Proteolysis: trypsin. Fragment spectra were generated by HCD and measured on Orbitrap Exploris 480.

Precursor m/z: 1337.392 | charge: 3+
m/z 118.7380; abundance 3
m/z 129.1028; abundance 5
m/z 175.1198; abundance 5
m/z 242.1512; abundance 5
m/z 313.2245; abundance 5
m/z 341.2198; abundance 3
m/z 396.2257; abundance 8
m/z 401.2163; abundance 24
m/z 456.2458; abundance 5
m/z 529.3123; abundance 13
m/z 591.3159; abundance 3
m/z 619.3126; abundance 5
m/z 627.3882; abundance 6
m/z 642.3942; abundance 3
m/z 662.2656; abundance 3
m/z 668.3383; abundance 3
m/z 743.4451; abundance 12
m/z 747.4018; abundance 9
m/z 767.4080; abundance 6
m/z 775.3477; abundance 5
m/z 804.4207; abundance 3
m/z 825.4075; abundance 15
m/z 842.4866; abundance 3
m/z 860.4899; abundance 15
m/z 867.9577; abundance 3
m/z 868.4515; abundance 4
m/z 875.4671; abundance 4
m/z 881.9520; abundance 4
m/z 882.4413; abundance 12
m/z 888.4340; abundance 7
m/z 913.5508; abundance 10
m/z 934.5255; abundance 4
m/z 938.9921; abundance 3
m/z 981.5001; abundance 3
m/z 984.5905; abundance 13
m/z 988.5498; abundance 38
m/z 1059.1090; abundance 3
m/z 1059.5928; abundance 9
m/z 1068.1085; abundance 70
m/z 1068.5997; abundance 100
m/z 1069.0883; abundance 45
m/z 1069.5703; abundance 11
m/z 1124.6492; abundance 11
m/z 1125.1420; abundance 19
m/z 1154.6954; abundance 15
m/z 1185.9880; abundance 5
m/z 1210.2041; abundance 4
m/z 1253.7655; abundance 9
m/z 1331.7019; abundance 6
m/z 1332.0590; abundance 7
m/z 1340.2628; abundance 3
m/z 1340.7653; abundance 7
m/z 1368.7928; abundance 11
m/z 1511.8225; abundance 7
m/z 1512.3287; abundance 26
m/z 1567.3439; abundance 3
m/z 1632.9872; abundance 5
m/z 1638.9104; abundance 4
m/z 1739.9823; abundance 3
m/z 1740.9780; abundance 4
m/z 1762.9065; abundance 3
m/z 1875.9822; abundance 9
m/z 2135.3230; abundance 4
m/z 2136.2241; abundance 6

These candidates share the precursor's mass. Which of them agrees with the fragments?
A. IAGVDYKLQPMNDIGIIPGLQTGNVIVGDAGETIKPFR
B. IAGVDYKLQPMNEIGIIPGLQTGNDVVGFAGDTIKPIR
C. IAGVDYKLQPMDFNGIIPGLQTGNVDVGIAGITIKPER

Choice C, IAGVDYKLQPMDFNGIIPGLQTGNVDVGIAGITIKPER. A count of matched b and y ions gives 9 for A, 9 for B and 29 for C.

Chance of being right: 99%
Explained peaks:
y1	175.1198
b3	242.1512
a4	313.2245
b4	341.2198
internal-PGLQ	396.2257
y3	401.2163
b5	456.2458
y4	529.3123
a6	591.3159
b6	619.3126
y12++	627.3882
y5	642.3942
internal-PMDFNG	662.2656
y6	743.4451
b7	747.4018
b15++	825.4075
b8-H2O	842.4866
b8	860.4899
b16++	881.9520
y8	913.5508
y18++	934.5255
y9	984.5905
b9	988.5498
y21-H2O++	1059.1090
y21-NH3++	1059.5928
y21++	1068.1085
y22++	1124.6492
y22++ 13C	1125.1420
y11	1154.6954
y12	1253.7655
precursor-NH3+++	1331.7019
y26++	1340.2628
y26++ 13C	1340.7653
y13	1368.7928
y29++	1511.8225
y29++ 13C	1512.3287
y30-NH3++	1567.3439
y16	1638.9104
y17	1739.9823
y17 13C	1740.9780
b16	1762.9065
b17	1875.9822